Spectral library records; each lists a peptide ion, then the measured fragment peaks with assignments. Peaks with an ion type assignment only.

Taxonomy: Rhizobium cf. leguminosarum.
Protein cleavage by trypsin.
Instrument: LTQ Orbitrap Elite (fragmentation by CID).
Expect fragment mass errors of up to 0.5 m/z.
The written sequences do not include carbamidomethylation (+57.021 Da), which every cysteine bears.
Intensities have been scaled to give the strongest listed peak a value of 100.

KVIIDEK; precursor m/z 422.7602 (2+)
128.8=12.50 (y1-H2O),146.9=4.84 (y1),211.0=3.97 (b2-NH3),228.0=2.21 (b2),258.0=37.74 (y2-H2O)
276.0=62.50 (y2),324.1=1.90 (b3-NH3),391.1=2.80 (y3),414.1=67.68 (p-H2O++),454.1=2.21 (b4)
504.2=6.16 (y4),505.2=1.95 (y4 13C),551.2=2.00 (b5-H2O),552.2=13.88 (b5-NH3),553.2=3.55 (b5-NH3 13C)
569.2=100.00 (b5),570.2=29.93 (b5 13C),617.2=28.86 (y5),618.2=9.38 (y5 13C),716.3=30.81 (y6)
717.3=10.50 (y6 13C)
Chance of being right: 99%

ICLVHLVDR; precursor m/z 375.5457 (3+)
174.9=4.43 (y1),251.4=2.04 (y4++),273.9=12.66 (b2),320.0=9.77 (y5++),389.0=9.09 (y3)
390.0=1.21 (y3 13C),426.1=78.66 (y7++),502.1=12.30 (y4),503.0=3.40 (y4 13C),506.2=100.00 (y8++)
623.1=4.18 (b5),639.2=2.99 (y5),640.2=1.30 (y5 13C)
Chance of being right: 99%

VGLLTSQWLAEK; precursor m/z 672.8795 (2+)
269.9=16.43 (b3),347.0=25.34 (y3),355.1=20.91 (a4),383.1=13.09 (b4),460.0=15.06 (y4)
466.1=12.41 (b5-H2O),594.9=13.67 (y10++),646.2=21.36 (y5),664.1=99.76 (p-H2O++),774.3=16.19 (y6)
857.4=12.18 (a8),861.3=55.27 (y7),862.3=26.15 (y7 13C),945.3=11.60 (y8-NH3),962.4=100.00 (y8)
963.4=57.52 (y8 13C),998.4=20.67 (b9),999.4=12.79 (b9 13C),1075.4=30.62 (y9),1076.4=20.17 (y9 13C)
Chance of being right: 99%

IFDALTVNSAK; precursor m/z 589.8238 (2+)
232.9=24.01 (a2),261.0=24.89 (b2),305.0=6.37 (y3),375.9=19.34 (b3),419.1=22.08 (y4)
447.0=21.29 (b4),518.1=23.16 (y5),532.2=9.87 (a5),560.1=40.31 (b5),561.1=6.70 (b5 13C)
580.6=74.32 (p-H2O++),619.2=81.30 (y6),620.1=8.74 (y6 13C),661.2=10.03 (b6),732.3=38.75 (y7)
733.2=5.09 (y7 13C),742.2=12.27 (b7-H2O),760.2=6.15 (b7),803.3=22.88 (y8),900.4=6.26 (y9-H2O)
918.4=100.00 (y9),919.2=18.70 (y9 13C),933.3=21.09 (a9),1065.4=9.31 (y10)
Chance of being right: 99%

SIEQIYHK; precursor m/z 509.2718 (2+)
172.9=44.46 (a2),284.0=8.86 (y2),330.0=4.22 (b3),409.1=33.89 (y6++),429.1=4.08 (y3-H2O)
447.1=23.50 (y3),448.0=4.44 (y3 13C),458.2=6.43 (b4),465.7=8.50 (y7++),500.2=25.12 (p-H2O++)
553.2=6.12 (b5-H2O),560.3=13.75 (y4),561.2=5.79 (y4 13C),571.3=5.33 (b5),671.3=6.24 (y5-NH3)
688.3=27.51 (y5),689.4=13.89 (y5 13C),734.2=4.20 (b6),799.4=12.55 (y6-H2O),817.4=100.00 (y6)
818.3=43.41 (y6 13C),843.3=3.95 (a7),871.4=19.82 (b7),872.4=5.58 (b7 13C)
Chance of being right: 99%

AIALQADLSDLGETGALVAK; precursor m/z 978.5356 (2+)
558.1=17.43 (y6),659.3=26.93 (y7),683.2=28.17 (b7),788.4=24.17 (y8),796.4=24.90 (b8)
845.3=100.00 (y9),846.2=17.93 (y9 13C),850.9=24.78 (y17++),886.3=17.37 (y18++),958.4=40.53 (y10)
998.5=17.60 (b10),1073.4=52.29 (y11),1093.5=15.14 (b11-H2O),1111.5=42.90 (b11),1160.5=91.65 (y12)
1168.4=28.05 (b12),1273.7=34.33 (y13),1297.6=14.55 (b13),1388.6=36.84 (y14),1459.7=54.88 (y15)
1508.7=13.70 (b16-H2O),1509.6=14.44 (b16-NH3),1526.6=32.89 (b16),1587.7=25.02 (y16),1639.7=40.97 (b17)
1738.8=47.27 (b18)
Chance of being right: 99%